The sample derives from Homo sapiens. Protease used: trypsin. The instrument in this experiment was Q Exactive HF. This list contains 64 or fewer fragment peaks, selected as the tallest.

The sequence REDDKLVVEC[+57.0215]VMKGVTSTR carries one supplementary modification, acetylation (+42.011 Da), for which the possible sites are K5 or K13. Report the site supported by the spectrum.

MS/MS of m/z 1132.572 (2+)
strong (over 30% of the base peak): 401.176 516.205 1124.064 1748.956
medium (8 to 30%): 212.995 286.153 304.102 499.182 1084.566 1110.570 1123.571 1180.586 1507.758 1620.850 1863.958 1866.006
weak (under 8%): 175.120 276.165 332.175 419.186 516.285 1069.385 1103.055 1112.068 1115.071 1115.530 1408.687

When tested against b(9) at 1084.566, y(10) at 1180.586 and y(14) at 1620.850, the placement at K13 holds and the placement at K5 does not. The residue carrying it is K13: REDDKLVVEC[+57.0215]VMK[+42.0106]GVTSTR.

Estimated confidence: 99%
Labelled peaks:
175.120  y(1) +R
276.165  y(2) +T
1180.586  y(10)
1408.687  y(12) +VE
1507.758  y(13) +V
1620.850  y(14) +L
1748.956  y(15) +K
1863.958  y(16) +D
286.153  b(2) +RE
401.176  b(3) +D
516.205  b(4) +D
1084.566  b(9)
499.182  b(4)-NH3
1123.571  parent-H2O 2+
1124.064  parent-NH3 2+